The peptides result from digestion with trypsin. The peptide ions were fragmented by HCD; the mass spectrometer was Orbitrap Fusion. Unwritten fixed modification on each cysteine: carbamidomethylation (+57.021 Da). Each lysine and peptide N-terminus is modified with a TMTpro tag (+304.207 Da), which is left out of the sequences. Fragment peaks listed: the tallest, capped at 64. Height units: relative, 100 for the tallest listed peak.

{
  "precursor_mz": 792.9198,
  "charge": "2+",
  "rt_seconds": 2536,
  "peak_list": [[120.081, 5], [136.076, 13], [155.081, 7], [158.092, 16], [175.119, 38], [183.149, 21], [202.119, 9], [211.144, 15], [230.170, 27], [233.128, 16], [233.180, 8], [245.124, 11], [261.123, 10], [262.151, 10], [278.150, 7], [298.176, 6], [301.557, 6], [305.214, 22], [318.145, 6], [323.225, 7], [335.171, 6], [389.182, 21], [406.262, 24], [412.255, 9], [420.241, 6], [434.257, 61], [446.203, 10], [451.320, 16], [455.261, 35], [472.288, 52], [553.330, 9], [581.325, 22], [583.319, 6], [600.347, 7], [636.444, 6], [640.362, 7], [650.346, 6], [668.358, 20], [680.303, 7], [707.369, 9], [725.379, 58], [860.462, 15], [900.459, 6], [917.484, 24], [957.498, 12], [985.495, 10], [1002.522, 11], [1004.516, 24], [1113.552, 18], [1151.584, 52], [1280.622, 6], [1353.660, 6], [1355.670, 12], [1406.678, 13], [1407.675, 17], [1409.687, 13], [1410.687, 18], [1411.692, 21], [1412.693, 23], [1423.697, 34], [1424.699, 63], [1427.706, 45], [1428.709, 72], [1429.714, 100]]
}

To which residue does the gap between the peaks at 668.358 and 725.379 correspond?
With a residue mass of 57.021, glycine (G) matches the gap of 57.021.

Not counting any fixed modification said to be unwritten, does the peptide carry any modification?
No, nothing to report.

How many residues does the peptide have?
Peptide length = 11 residues.

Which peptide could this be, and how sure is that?
EFSGPYQPLSR
Match probability: 99%
Alternative assignments: none found

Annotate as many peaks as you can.
434.257 = b1; 725.379 = b4; 472.288 = y4; 1151.584 = y10; 175.119 = y1; 455.261 = y4-NH3; 917.484 = y8; 1004.516 = y9; 406.262 = a1; 581.325 = b2; 305.214 = whole tag; 389.182 = int PYQ; 183.149 = int PL-CO; 668.358 = b3; 1113.552 = b7; 233.128 = int PY-CO; 158.092 = y1-NH3; 211.144 = int PL; 860.462 = y7; 136.076 = imm Y; 957.498 = a6; 245.124 = y2-NH3; 985.495 = b6; 262.151 = y2; 446.203 = int GPYQ; 261.123 = int PY; 553.330 = a2; 707.369 = b4-H2O; 600.347 = y5; 155.081 = int GP; 640.362 = a3; 298.176 = int PLS; 650.346 = b3-H2O; 900.459 = y8-NH3; 583.319 = y5-NH3; 318.145 = int GPY; 120.081 = imm F

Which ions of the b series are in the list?
b1, b2, b3, b4, b6 and b7.

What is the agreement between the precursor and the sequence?
Theoretical m/z = 792.9207, thus error = -1.1 ppm.

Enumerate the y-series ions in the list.
y1, y2, y4, y5, y7, y8, y9 and y10.

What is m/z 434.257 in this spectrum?
m/z 434.257, ion b1, the first residue (E), charge 1+.